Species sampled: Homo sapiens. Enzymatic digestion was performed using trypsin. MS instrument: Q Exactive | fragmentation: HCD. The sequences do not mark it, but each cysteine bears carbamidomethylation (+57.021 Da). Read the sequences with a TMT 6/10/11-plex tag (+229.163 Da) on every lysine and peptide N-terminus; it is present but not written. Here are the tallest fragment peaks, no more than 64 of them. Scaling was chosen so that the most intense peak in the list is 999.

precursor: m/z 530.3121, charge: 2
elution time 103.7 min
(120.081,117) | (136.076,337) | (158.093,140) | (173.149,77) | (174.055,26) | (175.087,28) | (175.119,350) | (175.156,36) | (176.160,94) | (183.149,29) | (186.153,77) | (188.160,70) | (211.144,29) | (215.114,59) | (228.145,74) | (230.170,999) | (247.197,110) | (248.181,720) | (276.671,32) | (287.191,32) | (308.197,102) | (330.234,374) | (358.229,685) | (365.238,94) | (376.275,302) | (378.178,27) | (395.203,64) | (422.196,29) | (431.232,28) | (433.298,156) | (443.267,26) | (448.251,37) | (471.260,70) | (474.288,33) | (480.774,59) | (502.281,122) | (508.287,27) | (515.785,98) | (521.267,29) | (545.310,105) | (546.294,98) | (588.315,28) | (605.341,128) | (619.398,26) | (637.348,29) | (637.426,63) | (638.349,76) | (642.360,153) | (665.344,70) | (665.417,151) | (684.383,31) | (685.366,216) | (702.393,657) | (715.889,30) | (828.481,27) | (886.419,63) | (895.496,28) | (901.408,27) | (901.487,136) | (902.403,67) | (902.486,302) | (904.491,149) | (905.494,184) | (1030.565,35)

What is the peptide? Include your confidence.
QPPLYGR, probability 99%

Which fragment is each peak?
230.170 [cleaved tag], 358.229 [b1], 702.393 [y6], 330.234 [a1], 175.119 [y1], 136.076 [immonium Y], 685.366 [y6-17], 665.417 [b4], 158.093 [y1-17], 605.341 [y5], 308.197 [internal-PPL], 471.260 [internal-PPLY], 395.203 [y3], 637.426 [a4], 215.114 [y2-17], 431.232 [internal-PLYG], 588.315 [y5-17], 828.481 [b5], 378.178 [y3-17], 508.287 [y4]

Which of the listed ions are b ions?
b1, b4 and b5.

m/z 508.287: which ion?
m/z 508.287 is identified as y4, representing the last 4 residues (LYGR), charge 1+.

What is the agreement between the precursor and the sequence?
Using the theoretical m/z of 530.3111, one obtains an error of +2.0 ppm.